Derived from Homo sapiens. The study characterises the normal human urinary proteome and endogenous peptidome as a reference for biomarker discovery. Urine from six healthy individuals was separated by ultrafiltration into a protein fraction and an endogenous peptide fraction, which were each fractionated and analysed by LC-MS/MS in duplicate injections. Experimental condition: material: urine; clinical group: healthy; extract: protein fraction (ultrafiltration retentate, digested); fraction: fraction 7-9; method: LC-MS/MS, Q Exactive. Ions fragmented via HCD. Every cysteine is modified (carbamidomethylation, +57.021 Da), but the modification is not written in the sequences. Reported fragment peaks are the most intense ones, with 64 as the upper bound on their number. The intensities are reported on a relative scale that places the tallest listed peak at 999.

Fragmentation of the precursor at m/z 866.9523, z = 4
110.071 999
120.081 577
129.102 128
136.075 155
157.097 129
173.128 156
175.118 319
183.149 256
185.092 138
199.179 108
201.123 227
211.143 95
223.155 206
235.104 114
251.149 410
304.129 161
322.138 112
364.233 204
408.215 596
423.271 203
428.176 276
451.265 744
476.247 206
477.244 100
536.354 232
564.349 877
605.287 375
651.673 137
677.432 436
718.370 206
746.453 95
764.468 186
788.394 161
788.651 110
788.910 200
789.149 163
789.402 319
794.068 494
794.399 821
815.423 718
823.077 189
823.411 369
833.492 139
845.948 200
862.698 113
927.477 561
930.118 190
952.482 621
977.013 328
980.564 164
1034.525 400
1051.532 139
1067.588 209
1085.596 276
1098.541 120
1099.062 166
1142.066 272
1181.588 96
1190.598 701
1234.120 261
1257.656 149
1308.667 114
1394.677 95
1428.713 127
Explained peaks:
- 110.071: imm H
- 120.081: imm F
- 136.075: imm Y
- 157.097: internal SP-CO
- 173.128: a2+
- 175.118: y1+
- 183.149: internal PI-CO
- 185.092: internal SP
- 201.123: b2+
- 211.143: internal PI
- 223.155: internal LH-CO
- 251.149: internal LH
- 304.129: internal SSF-H2O
- 322.138: internal SSF
- 364.233: internal LLH
- 408.215: y7++
- 423.271: a4+
- 428.176: internal PSQD
- 451.265: b4+
- 476.247: y4+
- 477.244: internal HPIE
- 536.354: a5+
- 564.349: b5+
- 605.287: y5+
- 651.673: y17+++
- 677.432: b6+
- 718.370: y6+
- 746.453: b7-H2O+
- 764.468: b7+
- 788.651: y28++++
- 789.402: y14++
- 794.068: y21+++
- 794.399: y21+++ 13C
- 815.423: y7+
- 823.077: y22+++
- 823.411: y22+++ 13C
- 833.492: b8-H2O+
- 845.948: y15++
- 862.698: p-NH3++++
- 927.477: y16++
- 930.118: y25+++
- 952.482: y8+
- 977.013: y17++
- 980.564: b9-H2O+
- 1034.525: y18++
- 1067.588: b10-H2O+
- 1085.596: b10+
- 1142.066: y20++
- 1181.588: y21-H2O++
- 1190.598: y21++
- 1234.120: y22++
- 1394.677: y25++
Possible sequences:
- SLLHLLSSFSPSQDVYLGRPSLDHPIEATER | firm
Modifications: none; Elemental formula: C154H242N42O49; Mass error: +1.9 ppm; Cleavages seen: 20 of 30; Species: Homo sapiens; Neutral mass: 3463.780 Da